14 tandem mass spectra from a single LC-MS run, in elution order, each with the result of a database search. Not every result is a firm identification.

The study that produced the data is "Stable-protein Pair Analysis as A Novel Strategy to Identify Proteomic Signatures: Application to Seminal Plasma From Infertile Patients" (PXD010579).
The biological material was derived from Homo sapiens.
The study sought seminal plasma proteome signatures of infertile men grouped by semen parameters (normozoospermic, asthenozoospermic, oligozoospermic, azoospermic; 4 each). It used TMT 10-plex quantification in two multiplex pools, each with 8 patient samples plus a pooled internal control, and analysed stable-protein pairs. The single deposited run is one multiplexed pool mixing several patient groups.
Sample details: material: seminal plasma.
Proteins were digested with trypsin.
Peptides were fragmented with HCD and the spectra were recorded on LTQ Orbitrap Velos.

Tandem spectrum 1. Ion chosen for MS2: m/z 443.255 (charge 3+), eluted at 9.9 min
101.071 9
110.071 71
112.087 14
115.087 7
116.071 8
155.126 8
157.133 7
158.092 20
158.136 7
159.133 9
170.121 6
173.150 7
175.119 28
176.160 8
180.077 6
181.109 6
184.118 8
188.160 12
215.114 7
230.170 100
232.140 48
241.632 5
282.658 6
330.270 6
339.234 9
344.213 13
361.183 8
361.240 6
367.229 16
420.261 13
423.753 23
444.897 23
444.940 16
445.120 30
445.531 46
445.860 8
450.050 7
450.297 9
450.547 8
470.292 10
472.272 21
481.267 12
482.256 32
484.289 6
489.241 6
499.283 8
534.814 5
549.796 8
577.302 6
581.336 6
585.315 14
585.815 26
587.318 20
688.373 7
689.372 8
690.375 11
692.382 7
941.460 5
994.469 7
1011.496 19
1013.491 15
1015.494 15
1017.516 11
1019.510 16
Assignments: no assignments
Sequence: unknown

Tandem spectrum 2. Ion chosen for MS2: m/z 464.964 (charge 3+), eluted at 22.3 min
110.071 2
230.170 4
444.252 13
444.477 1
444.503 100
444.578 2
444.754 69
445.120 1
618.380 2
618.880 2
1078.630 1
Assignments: 230.170: whole tag
Sequence: [+229.1629]-GGK[+229.1629]STQK[+229.1629]
Estimated confidence: low, 60%
Close rivals: something unlisted - low, 40%

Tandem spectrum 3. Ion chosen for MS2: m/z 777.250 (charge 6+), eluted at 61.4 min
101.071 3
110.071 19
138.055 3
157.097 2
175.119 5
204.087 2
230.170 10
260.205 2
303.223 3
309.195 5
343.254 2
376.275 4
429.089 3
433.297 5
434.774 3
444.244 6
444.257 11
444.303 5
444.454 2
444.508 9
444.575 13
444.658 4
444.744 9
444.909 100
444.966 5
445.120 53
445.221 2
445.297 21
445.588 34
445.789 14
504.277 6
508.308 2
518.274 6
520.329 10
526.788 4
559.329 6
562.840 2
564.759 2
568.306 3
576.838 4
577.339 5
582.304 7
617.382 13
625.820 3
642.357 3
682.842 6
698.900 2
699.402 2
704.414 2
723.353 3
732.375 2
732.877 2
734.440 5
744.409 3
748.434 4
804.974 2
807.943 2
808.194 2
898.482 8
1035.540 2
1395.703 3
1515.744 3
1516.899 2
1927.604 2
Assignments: 376.275: y1 +K[+229.1629], 433.297: y2 +G, 520.329: y3 +S, 617.382: y4 +P, 309.195: y4++, 704.414: y5 +S, 434.774: b4++, 508.308: b5++ +F, 576.838: b6++ +H, 642.357: b7++ +M, 698.900: b8++ +I, 748.434: b9++ +V, 804.974: b10++ +I, 101.071: imm(Q), 110.071: imm(H), 230.170: whole tag, 577.339: b6++ isotope, 699.402: b8++ isotope
Sequence: [+229.1629]-SK[+229.1629]GHFHMIVIHHK[+229.1629]GGQAHHGTQNPSQDQGNSPSGK[+229.1629] isolated at M+1
Estimated confidence: fairly high, 85%
Close rivals: something unlisted - very low, 15%
Elemental formula: C190[13C]16H322N60[15N]4O57S
From protein: Semenogelin-2 (SEMG2, Q02383)

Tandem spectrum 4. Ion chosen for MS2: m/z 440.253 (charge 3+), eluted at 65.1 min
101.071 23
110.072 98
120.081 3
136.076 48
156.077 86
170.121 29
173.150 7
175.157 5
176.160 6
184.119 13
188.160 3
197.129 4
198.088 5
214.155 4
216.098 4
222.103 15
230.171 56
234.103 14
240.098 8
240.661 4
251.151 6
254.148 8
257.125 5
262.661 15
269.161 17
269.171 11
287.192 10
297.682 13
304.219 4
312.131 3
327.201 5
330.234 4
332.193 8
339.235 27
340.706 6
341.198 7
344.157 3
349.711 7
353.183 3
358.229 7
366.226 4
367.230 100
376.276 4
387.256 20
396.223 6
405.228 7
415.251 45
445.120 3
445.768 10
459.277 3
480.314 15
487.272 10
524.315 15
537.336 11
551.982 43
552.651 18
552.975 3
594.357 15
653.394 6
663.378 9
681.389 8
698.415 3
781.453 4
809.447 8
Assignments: 156.077: y1 +H, 269.161: y2 +L, 367.230: b1 +[+229.1629]-H, 184.119: b1++, 480.314: b2 +L, 240.661: b2++, 537.336: b3 +G, 269.171: b3++, 594.357: b4 +G, 297.682: b4++, 681.389: b5 +S, 341.198: b5++, 809.447: b6 +Q, 405.228: b6++, 251.151: y2-H2O, 663.378: b5-H2O, 332.193: b5-H2O++, 396.223: b6-H2O++, 339.235: a1, 653.394: a5, 781.453: a6, 198.088: int. SQ-H2O, 216.098: int. SQ, 257.125: int. QQ, 344.157: int. SQQ, 101.071: imm(Q), 110.072: imm(H), 230.171: whole tag
Sequence: [+229.1629]-HLGGSQQLLH
Estimated confidence: high, 99%
Elemental formula: C55[13C]4H96N17[15N]O16
From protein: Semenogelin-1 (SEMG1, P04279)
Cleavage: one end was not made by the enzyme

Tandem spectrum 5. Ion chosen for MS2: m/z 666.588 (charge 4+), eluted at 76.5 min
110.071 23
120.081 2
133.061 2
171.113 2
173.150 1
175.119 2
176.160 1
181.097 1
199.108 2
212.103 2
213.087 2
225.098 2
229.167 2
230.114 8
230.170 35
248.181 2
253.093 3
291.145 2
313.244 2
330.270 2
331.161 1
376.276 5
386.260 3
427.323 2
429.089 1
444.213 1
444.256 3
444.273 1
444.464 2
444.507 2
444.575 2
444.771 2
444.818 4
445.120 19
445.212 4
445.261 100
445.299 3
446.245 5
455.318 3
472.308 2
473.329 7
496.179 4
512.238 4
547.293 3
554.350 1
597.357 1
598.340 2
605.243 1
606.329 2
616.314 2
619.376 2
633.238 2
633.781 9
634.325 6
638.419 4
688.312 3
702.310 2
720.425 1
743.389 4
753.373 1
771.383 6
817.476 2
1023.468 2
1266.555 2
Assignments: 133.061: y1 +N, 230.114: y2 +P, 331.161: y3 +T, 446.245: b2 +[+229.1629]-TD, 547.293: b3 +T, 634.325: b4 +S, 771.383: b5 +H, 1023.468: b7 +HD, 512.238: b7++, 1266.555: b9 +QD, 633.781: b9++, 702.310: b10++ +H, 212.103: y2-H2O, 213.087: y2-NH3, 616.314: b4-H2O, 753.373: b5-H2O, 606.329: a4, 743.389: a5, 496.179: int. HDQD, 619.376: int. FNK[+229.1629], 720.425: int. TFNK[+229.1629], 817.476: int. PTFNK[+229.1629], 110.071: imm(H), 120.081: imm(F), 230.170: whole tag
Sequence: [+229.1629]-TDTSHHDQDHPTFNK[+229.1629]ITPN
Estimated confidence: high, 99%
Elemental formula: C109[13C]8H177N31[15N]2O38
From protein: Alpha-1-antitrypsin (SERPINA1, P01009)
Cleavage: one end was not made by the enzyme

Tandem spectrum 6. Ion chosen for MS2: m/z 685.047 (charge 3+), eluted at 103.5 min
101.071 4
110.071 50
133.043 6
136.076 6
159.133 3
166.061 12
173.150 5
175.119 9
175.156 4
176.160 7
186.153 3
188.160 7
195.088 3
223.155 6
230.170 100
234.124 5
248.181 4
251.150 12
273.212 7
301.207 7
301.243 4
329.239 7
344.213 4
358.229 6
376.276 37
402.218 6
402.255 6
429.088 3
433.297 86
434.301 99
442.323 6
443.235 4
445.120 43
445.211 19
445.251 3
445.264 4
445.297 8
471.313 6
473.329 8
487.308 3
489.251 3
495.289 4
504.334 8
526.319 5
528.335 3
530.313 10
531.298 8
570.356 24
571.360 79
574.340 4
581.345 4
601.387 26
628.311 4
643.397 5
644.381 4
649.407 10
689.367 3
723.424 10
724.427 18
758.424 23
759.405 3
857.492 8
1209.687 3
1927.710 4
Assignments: 376.276: y1 +K[+229.1629], 504.334: y2 +Q, 601.387: y3 +P, 329.239: b1 +[+229.1629]-V, 442.323: b2 +I, 643.397: b4 +SN, 758.424: b5 +D, 857.492: b6 +V, 487.308: y2-NH3, 301.243: a1, 101.071: imm(Q), 110.071: imm(H), 133.043: imm(C(cam)), 230.170: whole tag
Sequence: [+229.1629]-VISNDVC[+57.0215]AQVHPQK[+229.1629]
Estimated confidence: high, 99%
Elemental formula: C83[13C]8H151N23[15N]2O26S
From protein: Prostate-specific antigen (KLK3, P07288)
Cleavage: one end was not made by the enzyme

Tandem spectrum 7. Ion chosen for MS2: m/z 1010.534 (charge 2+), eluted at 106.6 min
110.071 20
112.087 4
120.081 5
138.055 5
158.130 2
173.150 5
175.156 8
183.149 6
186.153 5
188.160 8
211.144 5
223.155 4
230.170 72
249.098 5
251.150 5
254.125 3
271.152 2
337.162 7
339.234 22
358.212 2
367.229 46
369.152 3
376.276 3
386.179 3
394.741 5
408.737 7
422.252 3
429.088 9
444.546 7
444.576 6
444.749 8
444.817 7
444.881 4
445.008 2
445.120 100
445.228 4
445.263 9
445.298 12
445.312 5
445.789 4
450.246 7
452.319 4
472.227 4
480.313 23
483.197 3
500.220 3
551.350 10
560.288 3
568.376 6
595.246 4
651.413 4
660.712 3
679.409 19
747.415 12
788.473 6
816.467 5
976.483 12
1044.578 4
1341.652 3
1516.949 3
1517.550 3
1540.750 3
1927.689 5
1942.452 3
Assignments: 747.415: y6, 976.483: y8 +ND, 1341.652: y11 +HLN[+0.9840], 1540.750: y13 +AQ, 367.229: b1 +[+229.1629]-H, 480.313: b2 +L, 551.350: b3 +A, 679.409: b4 +Q, 816.467: b5 +H, 1044.578: b7 +LN[+0.9840], 339.234: a1, 452.319: a2, 651.413: a4, 788.473: a5, 337.162: int. AQH, 358.212: int. PLF, 386.179: int. NDR, 450.246: int. LAQH, 500.220: int. NDRN, 110.071: imm(H), 112.087: imm(R-NH3), 120.081: imm(F), 230.170: whole tag
Sequence: [+229.1629]-HLAQHLN[+0.9840]NDRNPLFT
Estimated confidence: high, 98%
Elemental formula: C86[13C]4H139N26[15N]O26
From protein: Semenogelin-1 (SEMG1, P04279)

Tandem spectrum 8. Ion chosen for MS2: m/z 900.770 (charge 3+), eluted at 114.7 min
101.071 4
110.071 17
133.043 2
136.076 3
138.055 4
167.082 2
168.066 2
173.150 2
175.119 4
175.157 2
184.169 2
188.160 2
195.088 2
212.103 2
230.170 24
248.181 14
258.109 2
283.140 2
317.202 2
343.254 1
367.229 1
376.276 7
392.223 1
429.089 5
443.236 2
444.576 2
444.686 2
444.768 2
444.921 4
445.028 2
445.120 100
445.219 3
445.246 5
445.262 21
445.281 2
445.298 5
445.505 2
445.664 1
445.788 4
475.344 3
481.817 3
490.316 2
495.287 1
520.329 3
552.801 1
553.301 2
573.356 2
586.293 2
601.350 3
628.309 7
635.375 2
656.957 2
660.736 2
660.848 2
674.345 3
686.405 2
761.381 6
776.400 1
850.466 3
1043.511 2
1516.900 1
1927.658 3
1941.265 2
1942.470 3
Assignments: 376.276: y1 +K[+229.1629], 475.344: y2 +V, 635.375: y3 +C[+57.0215], 850.466: y6 +GSA, 317.202: b1 +[+229.1629]-S, 601.350: b4 +VGQ, 761.381: b5 +C[+57.0215], 1043.511: b8 +PAN, 445.298: a3, 573.356: a4, 101.071: imm(Q), 133.043: imm(C(cam)), 136.076: imm(Y), 230.170: whole tag
Sequence: [+229.1629]-SVGQC[+57.0215]PANQVYQEC[+57.0215]GSAC[+57.0215]VK[+229.1629]
Estimated confidence: fairly high, 90%
Elemental formula: C106[13C]8H184N30[15N]2O37S3
From protein: Mucin-6 (MUC6, Q6W4X9)
Cleavage: one end was not made by the enzyme

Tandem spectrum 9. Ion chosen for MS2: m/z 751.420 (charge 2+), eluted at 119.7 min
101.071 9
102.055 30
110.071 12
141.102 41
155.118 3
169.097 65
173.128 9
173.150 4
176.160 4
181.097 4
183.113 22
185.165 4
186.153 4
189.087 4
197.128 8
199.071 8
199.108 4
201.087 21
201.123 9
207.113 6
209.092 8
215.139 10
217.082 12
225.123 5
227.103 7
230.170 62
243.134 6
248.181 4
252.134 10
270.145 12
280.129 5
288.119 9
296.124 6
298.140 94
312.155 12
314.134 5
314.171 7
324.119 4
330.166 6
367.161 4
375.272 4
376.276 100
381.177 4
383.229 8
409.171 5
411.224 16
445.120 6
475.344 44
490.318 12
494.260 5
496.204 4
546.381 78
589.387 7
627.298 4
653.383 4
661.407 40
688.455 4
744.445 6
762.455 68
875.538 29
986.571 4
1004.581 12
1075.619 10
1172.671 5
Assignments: 376.276: y1 +K[+229.1629], 475.344: y2 +V, 546.381: y3 +A, 661.407: y4 +D, 762.455: y5 +T, 875.538: y6 +L, 1004.581: y7 +E, 1075.619: y8 +A, 1172.671: y9 +P, 201.123: b2 +LS, 330.166: b3 +E, 627.298: b6 +PAE, 744.445: y5-H2O, 986.571: y7-H2O, 183.113: b2-H2O, 312.155: b3-H2O, 173.128: a2, 141.102: int. PA-CO, 169.097: int. PA, 189.087: int. SE-CO, 197.128: int. LT-H2O, 199.071: int. SE-H2O, 199.108: int. EP-CO, 201.087: int. AE, 209.092: int. EP-H2O, 215.139: int. LT, 217.082: int. SE, 225.123: int. EL-H2O, 227.103: int. EP, 243.134: int. EL, 280.129: int. EPA-H2O, 288.119: int. TDA, 296.124: int. SEP-H2O, 298.140: int. EPA, 314.134: int. SEP, 314.171: int. AEL, 411.224: int. PAEL, 102.055: imm(E), 230.170: whole tag
Sequence: LSEPAELTDAVK[+229.1629]
Estimated confidence: high, 99%
Elemental formula: C63[13C]4H113N14[15N]O23
From protein: Prostate-specific antigen (KLK3, P07288)

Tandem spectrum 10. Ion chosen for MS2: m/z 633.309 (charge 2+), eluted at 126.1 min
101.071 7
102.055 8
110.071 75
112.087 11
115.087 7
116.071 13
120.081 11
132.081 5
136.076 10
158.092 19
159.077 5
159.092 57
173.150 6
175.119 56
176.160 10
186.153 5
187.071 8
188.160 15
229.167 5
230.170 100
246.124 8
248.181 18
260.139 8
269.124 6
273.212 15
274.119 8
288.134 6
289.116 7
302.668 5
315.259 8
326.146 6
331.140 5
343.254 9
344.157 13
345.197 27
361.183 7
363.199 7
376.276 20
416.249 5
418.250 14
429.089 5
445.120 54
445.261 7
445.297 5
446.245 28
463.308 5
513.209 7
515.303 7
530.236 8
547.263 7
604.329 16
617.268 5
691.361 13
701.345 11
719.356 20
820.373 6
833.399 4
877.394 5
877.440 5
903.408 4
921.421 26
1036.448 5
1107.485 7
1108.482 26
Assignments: 175.119: y1 +R, 361.183: y3 +GE, 547.263: y4 +W, 820.373: y6 +WS, 921.421: y7 +T, 345.197: b1 +[+229.1629]-D, 446.245: b2 +T, 719.356: b4 +WS, 158.092: y1-NH3, 344.157: y3-NH3, 530.236: y4-NH3, 617.268: y5-NH3, 903.408: y7-H2O, 701.345: b4-H2O, 418.250: a2, 604.329: a3, 691.361: a4, 331.140: int. SWG, 102.055: imm(E), 112.087: imm(R-NH3), 159.092: imm(W), 230.170: whole tag
Sequence: [+229.1629]-DTWSWGER
Estimated confidence: high, 98%
Elemental formula: C54[13C]4H81N14[15N]O17
From protein: Galectin-3-binding protein (LGALS3BP, Q08380)
Cleavage: one end was not made by the enzyme

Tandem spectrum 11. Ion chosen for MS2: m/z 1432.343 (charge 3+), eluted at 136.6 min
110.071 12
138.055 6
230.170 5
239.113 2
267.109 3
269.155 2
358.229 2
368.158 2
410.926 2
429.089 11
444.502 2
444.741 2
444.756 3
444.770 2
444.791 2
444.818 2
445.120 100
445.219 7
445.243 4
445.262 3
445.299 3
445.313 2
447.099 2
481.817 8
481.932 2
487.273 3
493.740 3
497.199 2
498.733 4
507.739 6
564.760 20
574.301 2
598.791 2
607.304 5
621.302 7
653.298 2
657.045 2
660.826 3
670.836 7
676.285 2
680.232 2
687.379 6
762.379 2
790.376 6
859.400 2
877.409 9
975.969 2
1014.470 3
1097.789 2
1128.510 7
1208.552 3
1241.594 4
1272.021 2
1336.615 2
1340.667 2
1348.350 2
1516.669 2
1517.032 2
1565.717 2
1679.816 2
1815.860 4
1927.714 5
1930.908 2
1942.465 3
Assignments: 687.379: y6, 1208.552: y10, 1336.615: y11 +Q, 1565.717: y13 +TQ, 1815.860: y15 +HL, 1930.908: y16 +D, 358.229: b1 +[+229.1629]-Q, 487.273: b2 +E, 574.301: b3 +S, 790.376: b5 +SE, 877.409: b6 +S, 1014.470: b7 +H, 507.739: b7++, 1128.510: b8 +N, 564.760: b8++, 1241.594: b9 +I, 621.302: b9++, 1340.667: b10 +V, 670.836: b10++, 859.400: b6-H2O, 498.733: b7-H2O++, 762.379: a5, 368.158: int. TEH, 497.199: int. TEHE, 110.071: imm(H), 230.170: whole tag
Sequence: [+229.1629]-QESSESHNIVITEHEVAQDDHLTQQYNEDRNPIST isolated at M+2
Estimated confidence: fairly high, 90%
Elemental formula: C176[13C]4H279N52[15N]O69
From protein: Semenogelin-2 (SEMG2, Q02383)

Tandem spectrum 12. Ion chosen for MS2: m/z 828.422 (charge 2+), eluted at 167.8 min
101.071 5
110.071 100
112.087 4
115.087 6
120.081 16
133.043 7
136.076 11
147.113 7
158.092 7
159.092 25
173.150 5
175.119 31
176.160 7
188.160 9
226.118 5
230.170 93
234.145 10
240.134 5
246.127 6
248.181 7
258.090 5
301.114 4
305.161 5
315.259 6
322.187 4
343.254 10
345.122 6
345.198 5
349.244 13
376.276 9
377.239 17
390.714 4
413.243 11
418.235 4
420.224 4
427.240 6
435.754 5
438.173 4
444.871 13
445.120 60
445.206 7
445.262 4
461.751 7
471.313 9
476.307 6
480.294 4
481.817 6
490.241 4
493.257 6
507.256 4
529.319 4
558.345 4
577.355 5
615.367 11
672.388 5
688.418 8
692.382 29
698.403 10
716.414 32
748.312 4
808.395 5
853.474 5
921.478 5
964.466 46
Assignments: 175.119: y1 +R, 322.187: y2 +F, 964.466: y8, 377.239: b1 +[+229.1629]-F, 476.307: b2 +V, 577.355: b3 +T, 692.382: b4 +D, 158.092: y1-NH3, 305.161: y2-NH3, 490.241: y4-NH3, 349.244: a1, 345.122: int. PC[+57.0215]S, 112.087: imm(R-NH3), 120.081: imm(F), 133.043: imm(C(cam)), 230.170: whole tag
Sequence: [+229.1629]-FVTDPC[+57.0215]SLNAFR
Estimated confidence: high, 99%
Elemental formula: C71[13C]4H115N18[15N]O21S
From protein: Mucin-6 (MUC6, Q6W4X9)
Cleavage: one end was not made by the enzyme

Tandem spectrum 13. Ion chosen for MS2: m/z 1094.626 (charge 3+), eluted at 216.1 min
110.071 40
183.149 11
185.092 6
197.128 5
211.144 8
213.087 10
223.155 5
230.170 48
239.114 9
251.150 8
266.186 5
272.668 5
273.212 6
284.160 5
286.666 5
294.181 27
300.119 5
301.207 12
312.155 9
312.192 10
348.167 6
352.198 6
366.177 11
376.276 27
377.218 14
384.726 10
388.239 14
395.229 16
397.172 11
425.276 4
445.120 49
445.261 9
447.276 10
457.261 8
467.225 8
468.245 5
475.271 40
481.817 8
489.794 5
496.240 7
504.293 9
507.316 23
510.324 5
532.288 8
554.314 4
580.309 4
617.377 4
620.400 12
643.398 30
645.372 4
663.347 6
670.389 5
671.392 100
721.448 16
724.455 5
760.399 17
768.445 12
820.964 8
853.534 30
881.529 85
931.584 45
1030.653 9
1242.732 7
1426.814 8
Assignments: 376.276: y1 +K[+229.1629], 507.316: y2 +M, 620.400: y3 +I, 721.448: y4 +T, 931.584: y6 +PL, 1030.653: y7 +V, 1242.732: y9 +PD, 1426.814: y11 +PS, 301.207: b1 +[+229.1629]-A, 388.239: b2 +S, 475.271: b3 +S, 671.392: b5 +PV, 768.445: b6 +P, 881.529: b7 +L, 820.964: b14++, 457.261: b3-H2O, 554.314: b4-H2O, 273.212: a1, 447.276: a3, 643.398: a5, 853.534: a7, 183.149: int. PL-CO, 185.092: int. SP, 197.128: int. PV, 211.144: int. PL, 213.087: int. PD, 223.155: int. HL-CO, 239.114: int. TH, 251.150: int. HL, 284.160: int. SPV, 294.181: int. PVP, 300.119: int. SPD, 312.155: int. PDV, 312.192: int. LTP, 352.198: int. THL, 366.177: int. HLD, 395.229: int. PPVT, 397.172: int. PSPD, 425.276: int. PLTI, 467.225: int. THLD, 496.240: int. PSPDV, 532.288: int. PPVTH, 645.372: int. PPVTHL, 663.347: int. PVTHLD, 110.071: imm(H), 230.170: whole tag
Sequence: [+229.1629]-ASSPVPLPPVTHLDLTPSPDVPLTIMK[+229.1629] isolated at M+1
Estimated confidence: high, 99%
Elemental formula: C145[13C]8H252N32[15N]2O42S
From protein: Legumain (LGMN, Q99538)

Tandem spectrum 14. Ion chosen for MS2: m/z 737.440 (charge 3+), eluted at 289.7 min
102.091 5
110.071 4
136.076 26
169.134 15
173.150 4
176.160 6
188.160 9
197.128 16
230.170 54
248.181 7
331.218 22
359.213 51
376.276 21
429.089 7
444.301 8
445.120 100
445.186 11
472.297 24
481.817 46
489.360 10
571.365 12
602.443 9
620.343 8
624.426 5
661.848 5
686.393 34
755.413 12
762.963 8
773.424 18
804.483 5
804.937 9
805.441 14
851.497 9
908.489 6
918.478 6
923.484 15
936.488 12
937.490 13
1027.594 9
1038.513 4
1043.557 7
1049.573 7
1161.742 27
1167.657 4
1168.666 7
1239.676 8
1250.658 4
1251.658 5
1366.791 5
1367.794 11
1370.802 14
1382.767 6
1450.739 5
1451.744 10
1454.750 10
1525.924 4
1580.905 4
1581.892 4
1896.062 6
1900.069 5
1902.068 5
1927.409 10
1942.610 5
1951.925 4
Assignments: 376.276: y1 +K[+229.1629], 489.360: y2 +I, 602.443: y3 +I, 1161.742: y8, 762.963: y11++ +SYL, 359.213: b1 +[+229.1629]-E, 472.297: b2 +I, 571.365: b3 +V, 686.393: b4 +D, 773.424: b5 +S, 936.488: b6 +Y, 1049.573: b7 +L, 755.413: b5-H2O, 918.478: b6-H2O, 331.218: a1, 444.301: a2, 908.489: a6, 136.076: imm(Y), 230.170: whole tag, 937.490: b6 isotope
Sequence: [+229.1629]-EIVDSYLPVILDIIK[+229.1629] with a sodium ion in place of a proton (+21.982 Da); the site is not settled
Estimated confidence: fairly high, 90%
From protein: Prosaposin (PSAP, P07602)